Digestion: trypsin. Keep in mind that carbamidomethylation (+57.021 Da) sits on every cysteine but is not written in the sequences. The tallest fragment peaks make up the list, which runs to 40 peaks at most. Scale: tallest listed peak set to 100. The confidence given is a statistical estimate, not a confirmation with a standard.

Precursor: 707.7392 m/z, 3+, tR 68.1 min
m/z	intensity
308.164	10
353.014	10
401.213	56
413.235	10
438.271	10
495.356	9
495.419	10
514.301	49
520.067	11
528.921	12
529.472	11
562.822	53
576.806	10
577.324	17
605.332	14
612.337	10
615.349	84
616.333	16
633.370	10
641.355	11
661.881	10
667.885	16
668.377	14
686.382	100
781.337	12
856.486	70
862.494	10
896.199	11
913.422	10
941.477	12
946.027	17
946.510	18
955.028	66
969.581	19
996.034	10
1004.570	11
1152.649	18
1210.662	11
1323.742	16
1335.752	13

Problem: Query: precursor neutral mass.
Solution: Evaluating 3 × (m/z − 1.00728) gives 2120.196 Da.

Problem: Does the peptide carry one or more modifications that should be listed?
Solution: Negative.

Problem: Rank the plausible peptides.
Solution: LVEGLYLHNLLGLATLPER
Reliability: near certain

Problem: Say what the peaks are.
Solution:
- 401.213: y3
- 514.301: y4
- 615.349: y5
- 686.382: y6
- 856.486: y8
- 969.581: y9
- 955.028: y17^2
- 1004.570: y18^2
- 1152.649: b10
- 633.370: b11^2
- 661.881: b12^2
- 668.377: y6-H2O
- 946.027: y17-H2O^2

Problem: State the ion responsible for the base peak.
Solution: Identity of m/z 686.382: y6 - the last 6 residues (ATLPER), charge 1+.

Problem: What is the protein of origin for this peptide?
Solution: Glucagon receptor (GCGR, P47871), residues 243 to 261.